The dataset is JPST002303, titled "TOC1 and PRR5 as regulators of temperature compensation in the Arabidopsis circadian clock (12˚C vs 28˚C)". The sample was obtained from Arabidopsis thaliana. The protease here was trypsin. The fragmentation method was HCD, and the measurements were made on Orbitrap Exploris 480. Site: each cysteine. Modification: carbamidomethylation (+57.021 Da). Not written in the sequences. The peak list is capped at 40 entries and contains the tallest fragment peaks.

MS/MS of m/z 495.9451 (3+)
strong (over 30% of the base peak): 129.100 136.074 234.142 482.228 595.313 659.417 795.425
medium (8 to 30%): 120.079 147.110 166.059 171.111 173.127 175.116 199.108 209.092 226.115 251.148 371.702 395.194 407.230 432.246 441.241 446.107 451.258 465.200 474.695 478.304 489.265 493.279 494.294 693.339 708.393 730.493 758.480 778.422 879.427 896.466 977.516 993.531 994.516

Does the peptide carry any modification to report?
None to report.

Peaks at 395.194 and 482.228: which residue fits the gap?
They sit 87.034 apart, and that matches serine (S) (residue mass 87.032).

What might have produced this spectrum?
{"NKIHPTSIISGYR": "almost certain"}

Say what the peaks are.
y4 = 482.23 | y5 = 595.31 | imm(Y) = 136.07 | y7 = 795.43 | y9 = 993.53 | b4 = 493.28 | y1 = 175.12 | y8-NH3 = 879.43 | y6 = 708.39 | y8 = 896.47 | b2-NH3 = 226.12 | y3 = 395.19 | int. IH = 251.15 | y4-NH3 = 465.20 | b7 = 778.42

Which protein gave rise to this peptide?
T-complex protein 1 subunit alpha (CCT1, P28769), residues 113 to 125 (other genes whose proteins hold it: 1).

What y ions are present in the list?
y1, y3, y4, y5, y6, y7, y8 and y9.

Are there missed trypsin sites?
The peptide has 1, after K2.